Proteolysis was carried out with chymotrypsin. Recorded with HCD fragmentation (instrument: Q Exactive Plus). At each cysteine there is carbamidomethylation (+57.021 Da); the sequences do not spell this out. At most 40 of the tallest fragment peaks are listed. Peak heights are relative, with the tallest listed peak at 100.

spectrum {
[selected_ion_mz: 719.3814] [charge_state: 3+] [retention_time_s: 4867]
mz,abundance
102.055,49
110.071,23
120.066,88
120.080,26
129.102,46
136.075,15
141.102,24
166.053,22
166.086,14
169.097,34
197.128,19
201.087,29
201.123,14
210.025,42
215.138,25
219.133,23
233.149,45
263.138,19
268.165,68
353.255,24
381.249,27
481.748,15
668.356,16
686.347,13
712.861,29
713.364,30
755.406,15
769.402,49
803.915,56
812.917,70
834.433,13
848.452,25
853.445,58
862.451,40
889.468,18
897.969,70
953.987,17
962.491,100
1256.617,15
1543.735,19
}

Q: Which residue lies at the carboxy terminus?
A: Threonine, written T.

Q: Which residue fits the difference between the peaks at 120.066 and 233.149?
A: Taking the difference yields 113.083, in agreement with leucine or isoleucine (L/I), residue mass 113.084.

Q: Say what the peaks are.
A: {"120.07": "y(1) +T", "233.15": "y(2) +I", "169.10": "b(2) +AP", "268.17": "b(3) +V", "381.25": "b(4) +I", "668.36": "b(7) +SAE", "712.86": "b(13)++", "769.40": "b(14)++ +L", "812.92": "b(15)++ +S", "862.45": "b(16)++ +V", "897.97": "b(17)++ +A", "962.49": "b(18)++ +E", "102.06": "y(1)-H2O", "215.14": "y(2)-H2O", "803.92": "b(15)-H2O++", "853.45": "b(16)-H2O++", "141.10": "a(2)", "353.26": "a(4)", "197.13": "PV internal", "201.09": "AE internal", "201.12": "IS internal", "110.07": "imm. H", "136.08": "imm. Y", "713.36": "b(13)++ 13C"}

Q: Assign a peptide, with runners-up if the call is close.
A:
1) APVISAEKAYHEQLSVAEIT: 99%

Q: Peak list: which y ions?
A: y1 and y2.

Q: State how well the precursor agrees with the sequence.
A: m/z (calc) = 719.3793; error = +2.9 ppm.